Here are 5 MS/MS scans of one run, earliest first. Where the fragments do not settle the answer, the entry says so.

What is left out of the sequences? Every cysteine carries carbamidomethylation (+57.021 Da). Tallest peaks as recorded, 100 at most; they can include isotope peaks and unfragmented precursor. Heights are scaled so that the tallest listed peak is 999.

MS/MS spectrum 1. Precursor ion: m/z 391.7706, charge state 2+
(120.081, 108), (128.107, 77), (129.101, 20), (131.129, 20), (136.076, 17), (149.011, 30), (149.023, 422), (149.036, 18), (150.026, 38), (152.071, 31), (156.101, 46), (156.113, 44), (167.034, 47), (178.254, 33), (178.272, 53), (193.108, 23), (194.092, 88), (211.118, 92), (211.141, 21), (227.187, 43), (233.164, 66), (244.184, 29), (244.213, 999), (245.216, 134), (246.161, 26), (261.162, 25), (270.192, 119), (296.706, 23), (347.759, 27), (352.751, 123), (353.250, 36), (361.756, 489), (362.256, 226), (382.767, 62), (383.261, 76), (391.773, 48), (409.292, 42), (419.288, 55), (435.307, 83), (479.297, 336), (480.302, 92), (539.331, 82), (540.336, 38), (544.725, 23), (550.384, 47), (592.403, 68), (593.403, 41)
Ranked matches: no peptide assigned

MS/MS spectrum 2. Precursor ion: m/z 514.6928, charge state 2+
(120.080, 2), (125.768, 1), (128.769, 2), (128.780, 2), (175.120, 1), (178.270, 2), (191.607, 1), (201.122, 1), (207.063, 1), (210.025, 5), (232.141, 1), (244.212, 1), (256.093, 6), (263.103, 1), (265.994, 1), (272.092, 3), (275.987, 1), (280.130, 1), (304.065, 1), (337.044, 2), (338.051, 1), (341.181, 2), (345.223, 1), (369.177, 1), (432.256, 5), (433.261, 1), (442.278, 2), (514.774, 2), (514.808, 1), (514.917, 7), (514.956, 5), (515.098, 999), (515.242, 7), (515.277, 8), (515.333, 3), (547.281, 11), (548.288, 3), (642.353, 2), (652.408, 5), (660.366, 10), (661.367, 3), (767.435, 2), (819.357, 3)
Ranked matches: no confident match

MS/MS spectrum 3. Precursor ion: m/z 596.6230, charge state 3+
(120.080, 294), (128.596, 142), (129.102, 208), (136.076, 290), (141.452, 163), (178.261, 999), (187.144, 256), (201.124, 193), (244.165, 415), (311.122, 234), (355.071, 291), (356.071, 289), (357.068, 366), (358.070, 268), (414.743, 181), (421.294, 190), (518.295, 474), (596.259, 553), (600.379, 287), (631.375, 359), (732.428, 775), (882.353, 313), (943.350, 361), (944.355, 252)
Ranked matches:
* EANHDGDFGITLTELR - 0.90
Mods: none; Calculated monoisotopic mass: 1786.8486 Da; Backbone bonds with an ion: 4 of 15; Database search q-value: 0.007; Protein: Plasma membrane calcium-transporting ATPase 1 (Atp2b1, G5E829)
Fragment assignments: {"518.30": "y4", "631.38": "y5", "732.43": "y6", "943.35": "b9", "414.74": "y7-NH3 2+", "120.08": "imm. F", "944.36": "b9 isotope"}

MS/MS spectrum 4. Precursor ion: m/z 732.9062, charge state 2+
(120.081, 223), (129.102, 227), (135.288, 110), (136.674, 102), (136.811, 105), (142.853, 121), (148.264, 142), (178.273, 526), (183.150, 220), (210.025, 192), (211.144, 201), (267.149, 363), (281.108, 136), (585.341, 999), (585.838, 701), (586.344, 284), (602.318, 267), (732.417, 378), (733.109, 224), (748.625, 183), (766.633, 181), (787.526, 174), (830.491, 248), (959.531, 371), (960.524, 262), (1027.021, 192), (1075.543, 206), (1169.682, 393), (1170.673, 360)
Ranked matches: no reliable match

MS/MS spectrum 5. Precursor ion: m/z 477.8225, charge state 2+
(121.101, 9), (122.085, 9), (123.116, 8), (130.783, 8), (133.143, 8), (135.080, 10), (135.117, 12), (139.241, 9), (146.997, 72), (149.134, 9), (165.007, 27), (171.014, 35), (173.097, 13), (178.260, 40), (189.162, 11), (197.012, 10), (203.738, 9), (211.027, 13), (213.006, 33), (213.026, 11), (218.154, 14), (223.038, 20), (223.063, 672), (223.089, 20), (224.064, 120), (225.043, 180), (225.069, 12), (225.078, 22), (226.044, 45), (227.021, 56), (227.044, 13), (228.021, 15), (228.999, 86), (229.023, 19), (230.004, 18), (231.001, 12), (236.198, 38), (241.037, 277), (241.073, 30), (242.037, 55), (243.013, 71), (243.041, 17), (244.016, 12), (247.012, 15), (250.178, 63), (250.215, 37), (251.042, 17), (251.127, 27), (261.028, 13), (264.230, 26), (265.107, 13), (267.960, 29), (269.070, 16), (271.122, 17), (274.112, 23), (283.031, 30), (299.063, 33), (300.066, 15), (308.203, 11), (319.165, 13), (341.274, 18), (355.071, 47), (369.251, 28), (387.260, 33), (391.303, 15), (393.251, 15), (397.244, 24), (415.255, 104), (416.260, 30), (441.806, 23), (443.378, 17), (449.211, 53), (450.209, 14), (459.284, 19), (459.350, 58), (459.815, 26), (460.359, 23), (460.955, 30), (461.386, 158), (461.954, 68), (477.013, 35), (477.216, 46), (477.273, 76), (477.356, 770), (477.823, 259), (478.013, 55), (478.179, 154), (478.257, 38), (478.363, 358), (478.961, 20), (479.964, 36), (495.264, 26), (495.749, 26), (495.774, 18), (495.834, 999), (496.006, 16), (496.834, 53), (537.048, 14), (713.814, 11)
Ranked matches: no confident match

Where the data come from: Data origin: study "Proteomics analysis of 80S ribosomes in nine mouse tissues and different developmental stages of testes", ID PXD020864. Source species: Mus musculus. 80S monosomes isolated; proteins extracted in urea buffer, trypsin digested, desalted on tC18 Sep-Pak; nanoLC (Easy-nLC 1200, PepMap C18 trap and 25 cm analytical column) coupled to Orbitrap Fusion Lumos. Recorded for this sample: material: brain; time: adult; extract: 80S ribosome (monosome) proteins. The protein sample was treated with trypsin for digestion. Spectra from Orbitrap Fusion Lumos, fragmentation method HCD.